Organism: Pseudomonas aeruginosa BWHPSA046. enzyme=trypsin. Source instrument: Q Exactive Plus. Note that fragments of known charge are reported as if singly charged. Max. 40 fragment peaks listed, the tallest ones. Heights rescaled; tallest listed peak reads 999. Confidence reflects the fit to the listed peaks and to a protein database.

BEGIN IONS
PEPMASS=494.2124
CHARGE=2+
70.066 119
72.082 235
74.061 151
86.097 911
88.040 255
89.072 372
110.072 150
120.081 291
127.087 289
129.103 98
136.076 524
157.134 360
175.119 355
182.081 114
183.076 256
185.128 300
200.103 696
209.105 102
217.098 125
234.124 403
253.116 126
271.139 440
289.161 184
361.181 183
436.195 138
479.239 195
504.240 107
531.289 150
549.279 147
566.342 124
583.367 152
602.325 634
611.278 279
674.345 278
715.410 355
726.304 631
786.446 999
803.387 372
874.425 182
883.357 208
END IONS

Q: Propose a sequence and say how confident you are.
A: NFDSYGER
Probability correct: 99%

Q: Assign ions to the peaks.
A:
175.119 y1
361.181 y3
611.278 y5
726.304 y6
234.124 a2
88.040 Imm-D
120.081 Imm-F
136.076 Imm-Y

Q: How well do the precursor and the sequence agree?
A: Calc. m/z 494.2120, error +0.9 ppm.

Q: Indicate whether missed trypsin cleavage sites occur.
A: There are none.

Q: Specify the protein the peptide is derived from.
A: Selenide, water dikinase (selD, Q9I383), residues 276 to 283.